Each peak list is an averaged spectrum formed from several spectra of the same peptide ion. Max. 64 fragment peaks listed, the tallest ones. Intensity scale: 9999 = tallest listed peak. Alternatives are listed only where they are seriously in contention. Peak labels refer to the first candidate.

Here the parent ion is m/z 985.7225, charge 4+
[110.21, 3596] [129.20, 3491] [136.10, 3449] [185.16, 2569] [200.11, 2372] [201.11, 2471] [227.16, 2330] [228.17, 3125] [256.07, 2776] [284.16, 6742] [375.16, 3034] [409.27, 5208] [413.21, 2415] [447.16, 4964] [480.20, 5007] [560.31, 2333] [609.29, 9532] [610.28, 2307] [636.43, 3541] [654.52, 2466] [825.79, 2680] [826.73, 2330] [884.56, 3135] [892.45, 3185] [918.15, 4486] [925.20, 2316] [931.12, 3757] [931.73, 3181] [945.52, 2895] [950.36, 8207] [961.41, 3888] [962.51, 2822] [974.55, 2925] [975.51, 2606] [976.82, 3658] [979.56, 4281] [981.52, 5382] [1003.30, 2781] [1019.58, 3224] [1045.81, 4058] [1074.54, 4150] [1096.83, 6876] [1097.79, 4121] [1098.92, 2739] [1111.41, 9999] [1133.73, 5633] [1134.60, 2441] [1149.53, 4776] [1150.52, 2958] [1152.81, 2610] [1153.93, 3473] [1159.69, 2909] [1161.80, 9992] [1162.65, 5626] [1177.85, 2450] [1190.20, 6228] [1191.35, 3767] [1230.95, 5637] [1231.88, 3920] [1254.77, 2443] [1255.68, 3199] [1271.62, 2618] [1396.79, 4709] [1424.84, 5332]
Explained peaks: 284.16 -> y2+ +HK; 447.16 -> y3+ +Y; 560.31 -> y4+ +I; 1019.58 -> y9+; 1271.62 -> y11+ +HD; 636.43 -> y11++; 945.52 -> y16++; 1003.30 -> y17++ +D; 1133.73 -> y19++ +C(+57.02)T; 1190.20 -> y20++ +L; 1254.77 -> y21++ +E; 931.12 -> y23+++ +PW; 1424.84 -> y24++ +G; 950.36 -> y24+++; 1111.41 -> y29+++; 1177.85 -> y31+++ +AE; 409.27 -> b4+; 480.20 -> b5+ +A; 609.29 -> b6+ +E; 892.45 -> b9+ +PVS; 979.56 -> b10+ +S; 1149.53 -> b12+ +IG; 918.15 -> b17++; 974.55 -> b26+++; 1074.54 -> b11-H2O+; 981.52 -> precursor-H2O++++; 110.21 -> H immonium; 136.10 -> Y immonium; 610.28 -> b6+ 13C; 1150.52 -> b12+ 13C
Candidates, best first: {"SAIHAEPVSSIGPWELC(+57.02)TDKLDFDHDAGSMIIYHK": "very high"}
PTMs: carbamidomethylation on C17; Molecular formula: C175H263N45O55S2; Calculated monoisotopic mass: 3938.8608 Da; Bond coverage: 18 of 34

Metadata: Sample from Zea mays. Fragmentation by HCD. Fragment tolerance: 0.5 m/z.